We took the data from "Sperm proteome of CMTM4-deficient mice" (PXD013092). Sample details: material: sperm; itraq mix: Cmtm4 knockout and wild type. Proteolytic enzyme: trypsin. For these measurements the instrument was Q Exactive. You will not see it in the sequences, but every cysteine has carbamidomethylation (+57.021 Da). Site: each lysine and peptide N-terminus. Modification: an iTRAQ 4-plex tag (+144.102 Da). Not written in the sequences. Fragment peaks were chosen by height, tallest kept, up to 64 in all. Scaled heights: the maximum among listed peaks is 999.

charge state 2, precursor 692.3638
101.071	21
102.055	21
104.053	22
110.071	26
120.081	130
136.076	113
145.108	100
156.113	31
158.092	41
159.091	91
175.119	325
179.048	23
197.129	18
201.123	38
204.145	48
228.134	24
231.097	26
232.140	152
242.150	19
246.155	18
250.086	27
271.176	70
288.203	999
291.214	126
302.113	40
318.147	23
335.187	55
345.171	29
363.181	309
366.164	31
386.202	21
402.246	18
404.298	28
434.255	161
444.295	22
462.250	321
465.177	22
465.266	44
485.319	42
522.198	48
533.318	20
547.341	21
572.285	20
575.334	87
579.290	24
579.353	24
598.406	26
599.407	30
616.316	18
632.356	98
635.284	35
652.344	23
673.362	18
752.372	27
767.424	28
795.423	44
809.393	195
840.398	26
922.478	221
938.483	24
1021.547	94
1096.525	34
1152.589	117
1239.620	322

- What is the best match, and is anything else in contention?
  SMVLGYWDIR
Probability: 0.99
Competing matches: none found

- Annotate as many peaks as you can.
  y2	288.203
y1	175.119
b3	462.250
b2	363.181
y7	922.478
y6	809.393
a3	434.255
b1	232.140
y9	1152.589
immonium Y	136.076
intact tag	145.108
b5	632.356
y8	1021.547
immonium W	159.091
b4	575.334
y2-17	271.176
a2	335.187
internal-GYWD	522.198
a1	204.145
b6	795.423
y1-17	158.092
internal-WD	302.113
b8	1096.525
b2-18	345.171
a6	767.424
y5	752.372
immonium M	104.053
internal-YWD	465.177
y3-17	386.202
a4	547.341
y4-17	572.285

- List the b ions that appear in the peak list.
  b1, b2, b3, b4, b5, b6 and b8.